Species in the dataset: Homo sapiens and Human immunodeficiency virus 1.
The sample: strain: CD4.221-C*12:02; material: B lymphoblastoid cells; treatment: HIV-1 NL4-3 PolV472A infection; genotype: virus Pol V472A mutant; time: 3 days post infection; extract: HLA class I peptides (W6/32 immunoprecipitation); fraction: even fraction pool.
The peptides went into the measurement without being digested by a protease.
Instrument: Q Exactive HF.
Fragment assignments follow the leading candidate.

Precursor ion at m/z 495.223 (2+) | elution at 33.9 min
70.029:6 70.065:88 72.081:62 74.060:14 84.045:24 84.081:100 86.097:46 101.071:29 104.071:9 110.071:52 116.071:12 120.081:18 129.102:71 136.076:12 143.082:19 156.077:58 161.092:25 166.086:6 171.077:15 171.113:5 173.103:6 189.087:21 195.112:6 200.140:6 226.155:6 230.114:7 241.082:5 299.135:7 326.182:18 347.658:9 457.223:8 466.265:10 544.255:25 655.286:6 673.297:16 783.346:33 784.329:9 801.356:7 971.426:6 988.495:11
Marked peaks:
156.08 y1 +H
326.18 y3 +GL
457.22 y4 +M
544.26 y5 +S
673.30 y6 +E
801.36 y7 +Q
189.09 b2 +ST
655.29 y6-18
783.35 y7-18
784.33 y7-17
171.08 b2-18
299.14 b3-18
161.09 a2
74.06 immonium T
84.05 immonium E-18
86.10 immonium L/I
101.07 immonium Q
110.07 immonium H
Candidate: STQESMGLH (almost certain)
Calculated mass: 988.4284 Da
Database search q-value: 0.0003
Protein: Pleckstrin homology domain-containing family G member 2 (PLEKHG2, Q9H7P9)
Taxon: Homo sapiens
Stretches of unproven order: S1-T2, G7-L8